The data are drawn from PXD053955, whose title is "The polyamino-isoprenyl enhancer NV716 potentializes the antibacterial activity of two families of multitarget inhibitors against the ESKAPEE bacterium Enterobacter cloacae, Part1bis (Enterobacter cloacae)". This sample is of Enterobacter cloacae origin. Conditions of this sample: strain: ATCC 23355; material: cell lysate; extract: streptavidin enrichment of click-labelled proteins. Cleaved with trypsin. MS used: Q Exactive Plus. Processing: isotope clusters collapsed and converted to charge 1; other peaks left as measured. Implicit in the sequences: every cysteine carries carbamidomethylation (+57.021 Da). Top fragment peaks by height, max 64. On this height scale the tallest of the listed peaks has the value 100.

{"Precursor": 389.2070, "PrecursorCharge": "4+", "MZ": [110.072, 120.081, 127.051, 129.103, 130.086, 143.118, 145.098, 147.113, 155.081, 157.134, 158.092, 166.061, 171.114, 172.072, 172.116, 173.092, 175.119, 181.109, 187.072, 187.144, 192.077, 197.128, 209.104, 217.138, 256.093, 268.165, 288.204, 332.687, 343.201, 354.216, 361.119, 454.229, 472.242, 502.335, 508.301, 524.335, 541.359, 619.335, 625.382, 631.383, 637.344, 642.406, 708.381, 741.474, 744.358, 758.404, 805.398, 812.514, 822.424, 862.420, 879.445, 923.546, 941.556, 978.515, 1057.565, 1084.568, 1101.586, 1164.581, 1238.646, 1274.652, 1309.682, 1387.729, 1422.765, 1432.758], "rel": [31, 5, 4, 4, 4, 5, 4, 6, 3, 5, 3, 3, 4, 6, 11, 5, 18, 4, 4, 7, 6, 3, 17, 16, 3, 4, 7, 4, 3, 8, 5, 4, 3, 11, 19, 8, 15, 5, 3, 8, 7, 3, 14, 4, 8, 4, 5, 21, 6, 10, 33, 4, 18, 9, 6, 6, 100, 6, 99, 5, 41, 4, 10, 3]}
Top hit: MLAHCEAVTPIRR (confidence 99%)
Modified residues: only the fixed ones; Calculated mass: 1552.7966 Da; Mass error: +1.4 ppm; Backbone bonds with an ion: 10 of 12; Measured neutral mass: 1552.799 Da; Order not fixed by the main ion series: P10-R12
Peak labels:
y1	175.119
y4	541.359
y5	642.406
y6	741.474
y7	812.514
y8	941.556
y9	1101.586
y10	1238.646
y11	1309.682
y12	1422.765
y1-NH3	158.092
y4-NH3	524.335
y5-NH3	625.382
y8-H2O	923.546
y9-NH3	1084.568
a2	217.138
int(AV-CO)	143.118
int(AV)	171.114
int(AH-CO)	181.109
int(AH)	209.104
int(CEA)	361.119
imm H	110.072